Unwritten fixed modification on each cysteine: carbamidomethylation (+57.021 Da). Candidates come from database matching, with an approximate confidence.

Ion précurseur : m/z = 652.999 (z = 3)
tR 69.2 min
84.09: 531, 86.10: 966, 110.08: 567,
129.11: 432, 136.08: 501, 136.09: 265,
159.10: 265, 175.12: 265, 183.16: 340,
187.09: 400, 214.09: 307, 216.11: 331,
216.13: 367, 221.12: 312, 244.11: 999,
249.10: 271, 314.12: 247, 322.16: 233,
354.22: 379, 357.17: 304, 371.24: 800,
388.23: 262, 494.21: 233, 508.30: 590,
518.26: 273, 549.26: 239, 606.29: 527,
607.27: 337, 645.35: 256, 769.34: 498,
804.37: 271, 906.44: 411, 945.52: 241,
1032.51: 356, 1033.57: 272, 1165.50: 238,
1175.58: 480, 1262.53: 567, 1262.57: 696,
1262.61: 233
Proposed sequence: GWIPIKPMQHYSMGGVR - confident
Theoretical neutral mass: 1955.9862 Da
Explained intensity: 31%
Cleavages seen: 8 of 16
From protein: Fumarate reductase flavoprotein subunit (frdA, O06913)
Species: Helicobacter pylori
Observed mass: 1955.975 Da
Order taken from the database: G1-W2, I3-K6, M8-Q9, S12-M13, G14-V16
Peak labels: [(129.11, "immonium R"), (175.12, "y1+"), (216.11, "a2+"), (244.11, "b2+"), (388.23, "y4+"), (606.29, "y6+"), (769.34, "y7+"), (906.44, "y8+"), (1033.57, "b9-H2O+"), (1165.50, "y10+"), (1262.57, "y11+")]

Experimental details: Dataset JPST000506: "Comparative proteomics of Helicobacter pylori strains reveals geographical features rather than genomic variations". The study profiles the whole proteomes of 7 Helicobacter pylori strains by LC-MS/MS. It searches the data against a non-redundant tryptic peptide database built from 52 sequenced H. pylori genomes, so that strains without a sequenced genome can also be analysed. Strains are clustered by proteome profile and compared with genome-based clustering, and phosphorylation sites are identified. Recorded for this sample: organism: Helicobacter pylori. Proteins were cut into peptides with trypsin.